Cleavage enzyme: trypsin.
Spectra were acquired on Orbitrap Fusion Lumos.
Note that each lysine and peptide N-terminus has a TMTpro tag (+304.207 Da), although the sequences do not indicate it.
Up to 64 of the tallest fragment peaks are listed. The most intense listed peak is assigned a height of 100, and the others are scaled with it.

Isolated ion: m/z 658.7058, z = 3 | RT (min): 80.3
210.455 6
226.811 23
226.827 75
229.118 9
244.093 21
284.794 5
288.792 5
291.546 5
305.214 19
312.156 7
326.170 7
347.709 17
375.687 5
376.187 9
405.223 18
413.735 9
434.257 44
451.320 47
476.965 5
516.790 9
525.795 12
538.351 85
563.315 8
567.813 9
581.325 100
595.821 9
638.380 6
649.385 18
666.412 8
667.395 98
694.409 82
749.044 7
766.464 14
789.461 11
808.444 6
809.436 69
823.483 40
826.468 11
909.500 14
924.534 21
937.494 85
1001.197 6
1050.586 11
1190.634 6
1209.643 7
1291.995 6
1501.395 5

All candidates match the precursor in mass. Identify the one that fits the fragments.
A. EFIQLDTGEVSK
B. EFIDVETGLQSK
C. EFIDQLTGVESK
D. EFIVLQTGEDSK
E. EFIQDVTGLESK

Selected: C, EFIDQLTGVESK. Per candidate, the matched b and y ions number 9 for A, 7 for B, 12 for C, 5 for D and 7 for E.

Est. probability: 99%
Peak assignments: ID internal at 229.118, DQ internal at 244.093, intact tag at 305.214, FID internal at 376.187, b1 at 434.257, y1 at 451.320, y2 at 538.351, b2-H2O at 563.315, b2 at 581.325, y3-H2O at 649.385, a3 at 666.412, y3 at 667.395, b3 at 694.409, y4 at 766.464, b4 at 809.436, y5 at 823.483, a5 at 909.500, y6 at 924.534, b5 at 937.494, b6 at 1050.586, b8-H2O at 1190.634